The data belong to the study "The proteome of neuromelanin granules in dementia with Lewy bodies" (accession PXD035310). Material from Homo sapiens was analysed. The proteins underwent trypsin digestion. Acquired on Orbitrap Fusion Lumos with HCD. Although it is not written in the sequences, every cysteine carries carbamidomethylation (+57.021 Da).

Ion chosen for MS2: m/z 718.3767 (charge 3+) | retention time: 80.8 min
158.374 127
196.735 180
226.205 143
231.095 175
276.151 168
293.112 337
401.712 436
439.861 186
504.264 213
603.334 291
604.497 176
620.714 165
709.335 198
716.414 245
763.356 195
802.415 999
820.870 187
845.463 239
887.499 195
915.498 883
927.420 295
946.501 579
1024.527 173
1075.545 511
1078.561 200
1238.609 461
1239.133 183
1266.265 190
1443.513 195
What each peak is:
ion	m/z
int. ET	231.095
y_2	276.151
int. YE	293.112
b_7^2	401.712
y_4	504.264
y_5	603.334
y_6	716.414
b_7	802.415
y_7	845.463
a_8	887.499
b_8	915.498
y_8	946.501
y_9	1075.545
b_9	1078.561
y_10	1238.609
Ranking:
1) HHITIAEIYETELVDIEK (confident)
Precursor mass error: +1.4 ppm
Share of listed intensity explained: 70%
Bond coverage: 9 of 17
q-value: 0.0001
Taxon: Homo sapiens
Measured neutral mass: 2152.108 Da
Residues whose order the peaks leave open: H1-E7, D15-I16, E17-K18